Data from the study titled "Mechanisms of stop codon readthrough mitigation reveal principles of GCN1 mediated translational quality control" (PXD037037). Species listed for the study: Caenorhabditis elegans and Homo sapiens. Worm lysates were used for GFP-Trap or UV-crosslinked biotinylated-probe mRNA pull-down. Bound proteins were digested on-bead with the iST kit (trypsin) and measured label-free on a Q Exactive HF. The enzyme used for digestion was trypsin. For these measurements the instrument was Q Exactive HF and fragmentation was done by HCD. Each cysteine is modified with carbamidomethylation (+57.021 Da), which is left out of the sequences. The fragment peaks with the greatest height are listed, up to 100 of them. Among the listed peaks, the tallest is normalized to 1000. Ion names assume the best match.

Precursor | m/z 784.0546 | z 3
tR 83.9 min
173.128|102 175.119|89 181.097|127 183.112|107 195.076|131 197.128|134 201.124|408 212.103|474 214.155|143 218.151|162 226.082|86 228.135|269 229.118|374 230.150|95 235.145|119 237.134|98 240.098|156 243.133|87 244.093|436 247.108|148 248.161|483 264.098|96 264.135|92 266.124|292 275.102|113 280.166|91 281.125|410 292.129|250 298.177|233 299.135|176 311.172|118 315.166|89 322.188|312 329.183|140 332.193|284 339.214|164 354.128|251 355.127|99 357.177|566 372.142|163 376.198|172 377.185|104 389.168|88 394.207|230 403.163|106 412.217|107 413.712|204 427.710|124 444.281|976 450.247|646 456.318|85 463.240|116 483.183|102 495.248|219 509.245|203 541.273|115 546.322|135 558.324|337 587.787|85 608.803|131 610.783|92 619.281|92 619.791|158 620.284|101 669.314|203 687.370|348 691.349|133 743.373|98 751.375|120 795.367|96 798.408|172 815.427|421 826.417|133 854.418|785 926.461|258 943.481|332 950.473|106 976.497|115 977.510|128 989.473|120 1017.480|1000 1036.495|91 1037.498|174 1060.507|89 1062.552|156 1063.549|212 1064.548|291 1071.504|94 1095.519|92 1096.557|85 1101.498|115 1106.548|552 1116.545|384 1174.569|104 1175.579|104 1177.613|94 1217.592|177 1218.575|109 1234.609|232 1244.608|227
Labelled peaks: 248.161: y2+ +TK, 444.281: y4+ +PV, 558.324: y5+ +N, 687.370: y6+ +E, 815.427: y7+ +Q, 943.481: y8+ +Q, 1106.548: y9+ +Y, 1234.609: y10+ +Q, 322.188: b3+ +ALH, 450.247: b4+ +Q, 691.349: b7+ +PSG, 854.418: b8+ +Y, 427.710: b8++, 1017.480: b9+ +Y, 509.245: b9++, 1116.545: b10+ +V, 1244.608: b11+ +Q, 230.150: y2-H2O+, 798.408: y7-NH3+, 926.461: y8-NH3+, 463.240: y8-H2O++, 1217.592: y10-NH3+, 608.803: y10-H2O++, 826.417: a8+, 1175.579: prec++, 173.128: int(VT-CO), 183.112: int(VT-H2O), 197.128: int(PV), 201.124: int(VT), 212.103: int(NP), 226.082: int(EN-H2O), 228.135: int(VQ), 244.093: int(EN), 264.135: int(QY-CO), 266.124: int(HQ), 280.166: int(PVT-H2O), 292.129: int(QY), 298.177: int(PVT), 311.172: int(NPV), 412.217: int(NPVT)
Best candidate: ALHQPSGYYVQYQQENPVTK (99%)
Modified residues: none | Molecular formula: C106H156N28O33 | Calculated monoisotopic mass: 2349.1390 Da | Error: +1.3 ppm | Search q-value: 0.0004 | Protein: CCHC-type domain-containing protein (CELE_F15D4.5, Q93513) | Termini: one end was not made by the enzyme | Stretches of unproven order: A1-H3, P5-G7, P17-V18, T19-K20